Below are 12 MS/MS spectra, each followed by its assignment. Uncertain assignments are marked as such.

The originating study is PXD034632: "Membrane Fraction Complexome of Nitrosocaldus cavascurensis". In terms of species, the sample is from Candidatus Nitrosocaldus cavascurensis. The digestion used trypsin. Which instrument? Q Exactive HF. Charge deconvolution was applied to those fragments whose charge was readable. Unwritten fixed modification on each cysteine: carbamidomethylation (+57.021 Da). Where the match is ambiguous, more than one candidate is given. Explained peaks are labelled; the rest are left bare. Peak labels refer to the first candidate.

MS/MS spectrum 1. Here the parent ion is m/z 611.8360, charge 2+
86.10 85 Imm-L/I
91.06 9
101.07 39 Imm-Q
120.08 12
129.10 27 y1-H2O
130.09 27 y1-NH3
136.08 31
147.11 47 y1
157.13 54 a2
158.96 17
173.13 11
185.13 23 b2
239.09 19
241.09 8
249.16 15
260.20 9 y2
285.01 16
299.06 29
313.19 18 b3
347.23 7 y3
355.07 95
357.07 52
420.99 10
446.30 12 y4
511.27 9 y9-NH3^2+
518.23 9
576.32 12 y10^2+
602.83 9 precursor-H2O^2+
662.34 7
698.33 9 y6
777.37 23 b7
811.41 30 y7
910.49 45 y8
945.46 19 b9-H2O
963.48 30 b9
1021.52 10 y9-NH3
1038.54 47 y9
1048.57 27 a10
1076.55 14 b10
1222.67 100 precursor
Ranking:
- ALQVLDDVSIK + a sodium ion in place of a proton (+21.982 Da) (site open): 90%
Taxon: Candidatus Nitrosocaldus
Precursor neutral mass: 1221.657 Da

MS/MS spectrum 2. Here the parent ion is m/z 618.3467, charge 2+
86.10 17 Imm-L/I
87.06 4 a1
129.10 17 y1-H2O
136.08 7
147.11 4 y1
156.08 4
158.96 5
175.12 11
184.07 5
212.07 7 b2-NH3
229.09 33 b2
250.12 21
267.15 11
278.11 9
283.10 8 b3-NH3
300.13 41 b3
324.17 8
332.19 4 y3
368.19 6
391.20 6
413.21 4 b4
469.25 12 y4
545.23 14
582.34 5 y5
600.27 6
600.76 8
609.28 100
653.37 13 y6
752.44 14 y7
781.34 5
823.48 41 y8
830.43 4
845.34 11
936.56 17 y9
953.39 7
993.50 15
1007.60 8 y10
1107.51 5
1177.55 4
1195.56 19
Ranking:
- NNAIAVAIHNAK: 99%
Monoisotopic mass: 1234.6782 Da
Share of listed intensity explained: 46%
Taxon: Candidatus Nitrosocaldus
Precursor neutral mass: 1234.679 Da

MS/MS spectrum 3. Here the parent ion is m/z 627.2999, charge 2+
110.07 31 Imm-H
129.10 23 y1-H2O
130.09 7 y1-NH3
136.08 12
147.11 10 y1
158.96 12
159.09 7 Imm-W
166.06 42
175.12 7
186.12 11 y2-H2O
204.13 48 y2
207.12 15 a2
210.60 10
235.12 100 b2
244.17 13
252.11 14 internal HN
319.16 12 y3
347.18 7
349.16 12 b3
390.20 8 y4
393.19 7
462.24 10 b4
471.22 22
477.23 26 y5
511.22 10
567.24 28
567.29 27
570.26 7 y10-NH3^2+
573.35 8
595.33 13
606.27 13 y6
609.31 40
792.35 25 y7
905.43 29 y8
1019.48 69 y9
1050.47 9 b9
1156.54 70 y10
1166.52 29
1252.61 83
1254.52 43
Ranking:
- PHNLWESADGK: 99%
Monoisotopic mass: 1252.5836 Da
Share of listed intensity explained: 57%
Taxon: Candidatus Nitrosocaldus
Precursor neutral mass: 1252.585 Da

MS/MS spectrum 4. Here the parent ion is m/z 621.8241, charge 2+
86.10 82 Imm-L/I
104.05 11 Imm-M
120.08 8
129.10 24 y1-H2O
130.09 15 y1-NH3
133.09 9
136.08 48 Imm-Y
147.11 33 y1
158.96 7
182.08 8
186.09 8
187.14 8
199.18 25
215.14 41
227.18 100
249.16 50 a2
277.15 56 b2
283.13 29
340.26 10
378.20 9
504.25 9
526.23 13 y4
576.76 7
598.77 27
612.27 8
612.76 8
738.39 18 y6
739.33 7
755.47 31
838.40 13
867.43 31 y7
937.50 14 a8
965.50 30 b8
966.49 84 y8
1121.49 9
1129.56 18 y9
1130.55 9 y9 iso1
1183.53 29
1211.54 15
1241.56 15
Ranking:
- LYVELVPEMK with a sodium ion in place of a proton (+21.982 Da); the site is not settled: 90%
Taxon: Candidatus Nitrosocaldus
Precursor neutral mass: 1241.634 Da

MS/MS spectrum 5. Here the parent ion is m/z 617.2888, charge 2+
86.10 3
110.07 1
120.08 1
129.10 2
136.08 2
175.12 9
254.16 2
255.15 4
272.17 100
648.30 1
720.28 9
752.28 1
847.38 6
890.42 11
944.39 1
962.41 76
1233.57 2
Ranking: unassigned
Precursor neutral mass: 1232.563 Da

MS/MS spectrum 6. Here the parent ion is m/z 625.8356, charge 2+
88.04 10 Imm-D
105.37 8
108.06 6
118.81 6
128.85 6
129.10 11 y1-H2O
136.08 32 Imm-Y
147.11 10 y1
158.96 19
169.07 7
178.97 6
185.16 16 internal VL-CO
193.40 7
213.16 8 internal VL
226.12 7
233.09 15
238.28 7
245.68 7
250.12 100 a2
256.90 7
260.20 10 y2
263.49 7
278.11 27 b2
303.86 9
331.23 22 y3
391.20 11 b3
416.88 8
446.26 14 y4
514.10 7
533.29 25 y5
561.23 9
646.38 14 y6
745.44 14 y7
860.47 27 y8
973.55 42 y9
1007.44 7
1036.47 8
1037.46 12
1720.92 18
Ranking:
- NYLDVLSN[Deamidated]AIK: 99%
Monoisotopic mass: 1249.6554 Da
Share of listed intensity explained: 67%
Taxon: Candidatus Nitrosocaldus
Precursor neutral mass: 1249.657 Da

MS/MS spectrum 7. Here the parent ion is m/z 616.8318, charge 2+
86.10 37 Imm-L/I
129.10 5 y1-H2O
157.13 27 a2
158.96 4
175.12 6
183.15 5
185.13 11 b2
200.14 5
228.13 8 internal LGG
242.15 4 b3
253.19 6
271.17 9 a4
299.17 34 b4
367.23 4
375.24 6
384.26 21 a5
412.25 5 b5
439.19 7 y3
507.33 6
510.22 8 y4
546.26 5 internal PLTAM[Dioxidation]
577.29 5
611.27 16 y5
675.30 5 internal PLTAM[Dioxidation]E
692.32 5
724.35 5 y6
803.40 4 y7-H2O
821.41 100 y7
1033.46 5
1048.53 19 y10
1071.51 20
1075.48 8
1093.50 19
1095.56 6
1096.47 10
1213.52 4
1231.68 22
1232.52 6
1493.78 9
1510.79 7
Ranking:
- ALGGIPLTAM[Dioxidation]EK: 90%
Monoisotopic mass: 1231.6482 Da
Share of listed intensity explained: 66%
Taxon: Candidatus Nitrosocaldus
Precursor neutral mass: 1231.649 Da

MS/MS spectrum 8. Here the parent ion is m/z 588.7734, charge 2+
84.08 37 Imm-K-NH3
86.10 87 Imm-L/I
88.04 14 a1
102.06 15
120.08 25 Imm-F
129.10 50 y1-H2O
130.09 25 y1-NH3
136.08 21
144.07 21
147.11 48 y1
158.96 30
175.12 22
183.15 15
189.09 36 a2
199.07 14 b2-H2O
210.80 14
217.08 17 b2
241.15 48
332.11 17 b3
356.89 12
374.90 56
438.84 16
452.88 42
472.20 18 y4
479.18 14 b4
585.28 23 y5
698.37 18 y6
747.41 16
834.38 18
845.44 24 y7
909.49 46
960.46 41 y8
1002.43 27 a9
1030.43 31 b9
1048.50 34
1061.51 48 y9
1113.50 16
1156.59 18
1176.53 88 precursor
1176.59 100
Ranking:
- DTDFILSSEK plus a sodium ion in place of a proton (+21.982 Da), site not determined: 90%
Taxon: Candidatus Nitrosocaldus
Precursor neutral mass: 1175.532 Da

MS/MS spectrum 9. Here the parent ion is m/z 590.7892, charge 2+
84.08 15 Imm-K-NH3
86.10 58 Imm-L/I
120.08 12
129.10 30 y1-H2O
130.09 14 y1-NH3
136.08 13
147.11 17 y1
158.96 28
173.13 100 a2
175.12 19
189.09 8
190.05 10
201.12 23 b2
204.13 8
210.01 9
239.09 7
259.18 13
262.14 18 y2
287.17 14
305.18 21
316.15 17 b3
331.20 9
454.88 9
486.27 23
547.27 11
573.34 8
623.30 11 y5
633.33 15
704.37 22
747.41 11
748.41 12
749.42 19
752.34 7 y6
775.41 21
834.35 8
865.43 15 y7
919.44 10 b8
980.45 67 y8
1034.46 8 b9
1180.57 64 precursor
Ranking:
- SIDIEPLEDK with a sodium ion in place of a proton (+21.982 Da); the site is not settled: 90%
Taxon: Candidatus Nitrosocaldus
Precursor neutral mass: 1179.564 Da

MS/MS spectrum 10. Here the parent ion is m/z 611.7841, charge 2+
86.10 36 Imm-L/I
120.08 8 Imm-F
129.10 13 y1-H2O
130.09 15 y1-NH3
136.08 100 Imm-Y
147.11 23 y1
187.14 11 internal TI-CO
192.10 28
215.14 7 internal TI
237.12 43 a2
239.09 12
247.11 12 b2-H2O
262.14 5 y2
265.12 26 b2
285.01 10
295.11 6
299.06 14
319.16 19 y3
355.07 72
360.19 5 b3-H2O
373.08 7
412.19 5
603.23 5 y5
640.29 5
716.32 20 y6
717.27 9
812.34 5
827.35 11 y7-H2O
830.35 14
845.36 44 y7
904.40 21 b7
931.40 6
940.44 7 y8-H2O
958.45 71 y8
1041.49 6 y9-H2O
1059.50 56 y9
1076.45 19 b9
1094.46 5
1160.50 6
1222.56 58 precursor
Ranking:
- YTIEIFDGDK with a sodium ion in place of a proton (+21.982 Da) (unlocalised): 90%
Taxon: Candidatus Nitrosocaldus
Precursor neutral mass: 1221.554 Da

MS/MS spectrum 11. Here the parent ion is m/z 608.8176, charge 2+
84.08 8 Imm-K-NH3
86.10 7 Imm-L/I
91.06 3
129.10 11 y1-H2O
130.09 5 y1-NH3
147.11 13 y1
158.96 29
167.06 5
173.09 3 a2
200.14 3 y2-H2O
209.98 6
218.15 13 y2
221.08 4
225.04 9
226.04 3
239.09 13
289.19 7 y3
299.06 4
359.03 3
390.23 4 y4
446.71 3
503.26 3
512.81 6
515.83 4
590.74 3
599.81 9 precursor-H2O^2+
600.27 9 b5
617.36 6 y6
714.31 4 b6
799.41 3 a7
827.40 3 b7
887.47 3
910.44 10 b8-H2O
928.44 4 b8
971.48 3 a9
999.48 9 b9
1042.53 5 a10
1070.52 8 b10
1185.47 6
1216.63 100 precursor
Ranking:
- EAQRN[Deamidated]NITAAK: 90%
- EAQ[Deamidated]RNNITAAK: 5%
Monoisotopic mass: 1215.6208 Da
Share of listed intensity explained: 70%
Taxon: Candidatus Nitrosocaldus
Precursor neutral mass: 1215.621 Da

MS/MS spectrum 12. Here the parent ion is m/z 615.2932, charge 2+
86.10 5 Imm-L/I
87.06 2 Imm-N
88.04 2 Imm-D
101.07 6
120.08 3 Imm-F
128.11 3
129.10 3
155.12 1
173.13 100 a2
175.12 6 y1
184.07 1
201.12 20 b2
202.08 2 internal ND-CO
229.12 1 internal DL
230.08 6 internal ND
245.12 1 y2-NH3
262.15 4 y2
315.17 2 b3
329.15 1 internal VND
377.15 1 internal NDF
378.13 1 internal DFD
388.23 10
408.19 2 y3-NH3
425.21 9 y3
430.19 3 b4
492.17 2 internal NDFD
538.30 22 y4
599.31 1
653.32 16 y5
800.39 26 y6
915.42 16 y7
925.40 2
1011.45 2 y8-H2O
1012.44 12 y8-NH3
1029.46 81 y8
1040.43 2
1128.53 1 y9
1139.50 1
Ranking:
- TVNDFDLYSR: 99%
Monoisotopic mass: 1228.5724 Da
Share of listed intensity explained: 92%
Taxon: Candidatus Nitrosocaldus
Precursor neutral mass: 1228.572 Da